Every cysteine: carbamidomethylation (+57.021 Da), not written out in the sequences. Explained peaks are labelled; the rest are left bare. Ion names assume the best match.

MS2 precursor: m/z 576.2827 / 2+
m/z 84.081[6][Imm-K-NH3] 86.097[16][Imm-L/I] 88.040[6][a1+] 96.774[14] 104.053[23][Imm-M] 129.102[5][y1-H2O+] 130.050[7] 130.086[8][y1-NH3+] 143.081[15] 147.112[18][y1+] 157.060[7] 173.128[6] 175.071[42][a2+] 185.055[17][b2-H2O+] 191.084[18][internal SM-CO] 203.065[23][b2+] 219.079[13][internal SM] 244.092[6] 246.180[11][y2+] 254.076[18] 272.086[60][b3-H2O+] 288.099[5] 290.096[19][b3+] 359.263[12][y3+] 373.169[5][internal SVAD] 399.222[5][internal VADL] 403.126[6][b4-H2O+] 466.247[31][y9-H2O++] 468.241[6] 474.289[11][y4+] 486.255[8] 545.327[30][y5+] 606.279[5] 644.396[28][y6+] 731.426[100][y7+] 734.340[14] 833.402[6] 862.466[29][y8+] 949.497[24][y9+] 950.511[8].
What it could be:
* DSSMSVADLVK - 0.99
Modified residues: none | Calculated mass: 1150.5540 Da | Mass error: -2.7 ppm | Share of listed intensity explained: 82% | Cleavages seen: 9 of 10 | Residues the ladder does not order: D1-S2

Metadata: Sample conditions: organism: Synechococcus; treatment: cyanophage infection. The peptides come from proteins digested with trypsin. Acquisition details: instrument Q Exactive, fragmentation HCD.